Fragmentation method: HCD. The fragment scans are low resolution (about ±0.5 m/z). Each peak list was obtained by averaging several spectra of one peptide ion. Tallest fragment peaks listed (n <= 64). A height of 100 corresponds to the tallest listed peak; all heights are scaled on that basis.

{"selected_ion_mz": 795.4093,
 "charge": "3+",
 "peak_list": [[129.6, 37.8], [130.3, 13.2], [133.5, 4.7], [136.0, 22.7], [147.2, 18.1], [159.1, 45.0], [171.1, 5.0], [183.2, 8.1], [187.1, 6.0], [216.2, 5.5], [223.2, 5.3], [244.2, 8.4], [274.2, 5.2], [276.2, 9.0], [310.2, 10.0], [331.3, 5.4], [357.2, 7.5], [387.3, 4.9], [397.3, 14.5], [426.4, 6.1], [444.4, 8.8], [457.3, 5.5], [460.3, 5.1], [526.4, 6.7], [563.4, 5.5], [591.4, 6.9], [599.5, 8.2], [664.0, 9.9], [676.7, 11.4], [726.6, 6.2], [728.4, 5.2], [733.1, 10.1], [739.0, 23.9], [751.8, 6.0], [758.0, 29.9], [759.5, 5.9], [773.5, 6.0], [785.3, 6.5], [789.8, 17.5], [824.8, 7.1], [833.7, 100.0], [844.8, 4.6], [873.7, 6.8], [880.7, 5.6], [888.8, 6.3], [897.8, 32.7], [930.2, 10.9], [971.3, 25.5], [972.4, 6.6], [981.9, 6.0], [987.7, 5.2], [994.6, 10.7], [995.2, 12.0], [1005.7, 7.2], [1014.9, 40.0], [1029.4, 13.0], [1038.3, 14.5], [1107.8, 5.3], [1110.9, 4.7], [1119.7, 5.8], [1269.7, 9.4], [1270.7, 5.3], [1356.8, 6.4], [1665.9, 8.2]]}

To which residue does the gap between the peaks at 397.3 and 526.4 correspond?
The gap comes to 129.1. The residue that fits is glutamate (E), residue mass 129.0.

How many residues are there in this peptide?
It has 20 residues.

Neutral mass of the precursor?
(m/z − 1.00728) × 3 = 2383.206 Da.

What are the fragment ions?
147.2 [y1 +K]; 310.2 [y2 +Y]; 397.3 [y3 +S]; 526.4 [y4 +E]; 726.6 [y6 +TV]; 599.5 [y10 2+]; 664.0 [y11 2+ +E]; 728.4 [y12 2+ +E]; 785.3 [y13 2+ +I]; 1665.9 [y14 +P]; 833.7 [y14 2+]; 897.8 [y15 2+ +K]; 971.3 [y16 2+ +F]; 1014.9 [y17 2+ +S]; 676.7 [y17 3+]; 1107.8 [y18 2+ +W]; 739.0 [y18 3+]; 758.0 [y19 3+ +G]; 171.1 [b2 +LG]; 357.2 [b3 +W]; 444.4 [b4 +S]; 591.4 [b5 +F]; 880.7 [b15 2+]; 930.2 [b16 2+ +V]; 994.6 [b17 2+ +E]; 1038.3 [b18 2+ +S]; 1119.7 [b19 2+ +Y]; 888.8 [y15-H2O 2+]; 1005.7 [y17-H2O 2+]; 426.4 [b4-H2O]; 1029.4 [b18-H2O 2+]; 563.4 [a5]; 789.8 [precursor-H2O 3+]; 136.0 [Imm-Y]; 159.1 [Imm-W]

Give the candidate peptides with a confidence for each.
{"LGWSFKPIEESLRDTVESYK": "99%"}

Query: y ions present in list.
y1, y2, y3, y4, y6, y10, y11, y12, y13, y14, y15, y16, y17, y18 and y19.

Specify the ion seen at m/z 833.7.
Peak at m/z 833.7, assigned y14 2+: the last 14 residues (PIEESLRDTVESYK), charge 2+.